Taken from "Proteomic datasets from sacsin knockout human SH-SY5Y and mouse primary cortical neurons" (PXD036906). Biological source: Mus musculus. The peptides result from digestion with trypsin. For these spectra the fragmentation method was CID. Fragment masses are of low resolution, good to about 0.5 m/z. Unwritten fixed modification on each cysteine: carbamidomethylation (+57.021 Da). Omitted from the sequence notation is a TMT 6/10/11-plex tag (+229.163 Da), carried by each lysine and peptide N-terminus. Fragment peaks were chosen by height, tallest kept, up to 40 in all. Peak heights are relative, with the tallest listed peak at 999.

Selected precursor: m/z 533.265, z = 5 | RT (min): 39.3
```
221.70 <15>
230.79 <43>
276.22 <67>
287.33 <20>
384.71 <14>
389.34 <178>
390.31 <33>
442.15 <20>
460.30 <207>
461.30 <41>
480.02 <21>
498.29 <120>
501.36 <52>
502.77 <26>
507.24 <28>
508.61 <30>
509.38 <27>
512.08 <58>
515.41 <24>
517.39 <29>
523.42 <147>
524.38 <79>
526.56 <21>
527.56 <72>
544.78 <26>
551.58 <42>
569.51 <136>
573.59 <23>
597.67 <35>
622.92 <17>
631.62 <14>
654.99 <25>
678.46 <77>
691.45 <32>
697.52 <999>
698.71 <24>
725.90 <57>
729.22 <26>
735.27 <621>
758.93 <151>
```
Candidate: HYQAVHDAGNDSGHGGEAGLALTR (prob. 0.90)
Mods: only the fixed ones
Theoretical neutral mass: 2661.2847 Da
Matched intensity: 62%
Cleavages seen: 4 of 23
From protein: Early endosome antigen 1 (Eea1, Q8BL66)
Residues: 59-82
Protein's organism: Mus musculus
Measured neutral mass: 2661.289 Da
Residues whose order the peaks leave open: H1-G19, T23-R24
Fragment annotation:
276.22	y2
389.34	y3
390.31	y3 isotope
460.30	y4
461.30	y4 isotope
697.52	b19^3+
735.27	b20^3+
758.93	b21^3+